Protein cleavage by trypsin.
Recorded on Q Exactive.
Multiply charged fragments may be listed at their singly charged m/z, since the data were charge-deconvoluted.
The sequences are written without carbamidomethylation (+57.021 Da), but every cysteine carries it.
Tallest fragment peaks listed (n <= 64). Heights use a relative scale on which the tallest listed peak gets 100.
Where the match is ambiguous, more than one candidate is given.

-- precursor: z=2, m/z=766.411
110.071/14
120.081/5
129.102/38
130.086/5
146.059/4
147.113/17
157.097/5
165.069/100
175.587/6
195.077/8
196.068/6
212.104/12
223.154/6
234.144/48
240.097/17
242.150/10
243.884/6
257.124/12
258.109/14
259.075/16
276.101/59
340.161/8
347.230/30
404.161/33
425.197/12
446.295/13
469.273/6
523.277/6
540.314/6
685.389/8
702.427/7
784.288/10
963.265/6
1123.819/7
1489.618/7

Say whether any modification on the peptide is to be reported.
Yes, record oxidation on M1.

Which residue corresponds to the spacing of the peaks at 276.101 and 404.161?
Delta = 128.060; match: glutamine (Q) (residue mass 128.059).

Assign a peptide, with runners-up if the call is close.
M[+15.9949]QQEIALQQVLSK
Conf.: 99%

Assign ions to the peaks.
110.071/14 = ?
120.081/5 = ?
129.102/38 = y1-H2O+
130.086/5 = y1-NH3+
146.059/4 = ?
147.113/17 = y1+
157.097/5 = ?
165.069/100 = ?
175.587/6 = ?
195.077/8 = ?
196.068/6 = ?
212.104/12 = b2-CH4SO+
223.154/6 = ?
234.144/48 = y2+
240.097/17 = int QE-H2O
242.150/10 = int LQ
243.884/6 = ?
257.124/12 = int QQ
258.109/14 = int QE
259.075/16 = b2-NH3+
276.101/59 = b2+
340.161/8 = b3-CH4SO+
347.230/30 = y3+
404.161/33 = b3+
425.197/12 = ?
446.295/13 = y4+
469.273/6 = ?
523.277/6 = ?
540.314/6 = ?
685.389/8 = y6-NH3+
702.427/7 = y6+
784.288/10 = ?
963.265/6 = ?
1123.819/7 = ?
1489.618/7 = ?